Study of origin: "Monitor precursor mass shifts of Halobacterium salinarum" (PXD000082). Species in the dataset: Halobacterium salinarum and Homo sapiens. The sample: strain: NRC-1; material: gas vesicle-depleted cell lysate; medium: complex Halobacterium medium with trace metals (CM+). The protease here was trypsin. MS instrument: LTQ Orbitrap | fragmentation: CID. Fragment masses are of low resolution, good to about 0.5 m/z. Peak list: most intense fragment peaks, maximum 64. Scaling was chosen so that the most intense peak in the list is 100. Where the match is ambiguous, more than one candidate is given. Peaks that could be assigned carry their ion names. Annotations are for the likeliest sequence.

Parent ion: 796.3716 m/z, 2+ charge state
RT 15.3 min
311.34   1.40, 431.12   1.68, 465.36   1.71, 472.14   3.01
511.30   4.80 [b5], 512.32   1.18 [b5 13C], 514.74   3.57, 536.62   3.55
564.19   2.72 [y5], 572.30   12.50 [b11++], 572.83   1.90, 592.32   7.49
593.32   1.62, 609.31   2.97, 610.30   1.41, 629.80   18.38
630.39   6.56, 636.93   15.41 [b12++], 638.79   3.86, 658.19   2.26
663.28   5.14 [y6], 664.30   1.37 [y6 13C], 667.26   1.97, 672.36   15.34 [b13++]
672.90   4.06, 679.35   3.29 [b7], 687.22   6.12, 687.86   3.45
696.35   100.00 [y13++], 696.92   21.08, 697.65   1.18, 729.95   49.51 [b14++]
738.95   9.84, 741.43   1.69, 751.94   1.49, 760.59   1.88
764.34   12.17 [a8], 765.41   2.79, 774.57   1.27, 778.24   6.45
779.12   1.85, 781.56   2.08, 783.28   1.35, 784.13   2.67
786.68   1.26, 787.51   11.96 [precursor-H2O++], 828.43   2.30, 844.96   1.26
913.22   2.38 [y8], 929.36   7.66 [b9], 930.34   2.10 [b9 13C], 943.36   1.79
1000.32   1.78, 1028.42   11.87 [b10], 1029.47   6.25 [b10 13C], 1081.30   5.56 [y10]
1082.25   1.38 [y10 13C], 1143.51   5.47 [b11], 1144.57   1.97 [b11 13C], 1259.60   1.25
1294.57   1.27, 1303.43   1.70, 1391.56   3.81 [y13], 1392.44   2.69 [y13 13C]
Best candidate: AEPGRPAIHVDEADD [0.99]
Mods: none
Chemical formula: C66H102N20O26
Theoretical neutral mass: 1590.7274 Da
Explained intensity: 66%
Cleavages seen: 9 of 14
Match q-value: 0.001
Protein: Leucine--tRNA ligase (leuS, Q9HN72)
Position in protein: 871-885
Protein's organism: Halobacterium salinarum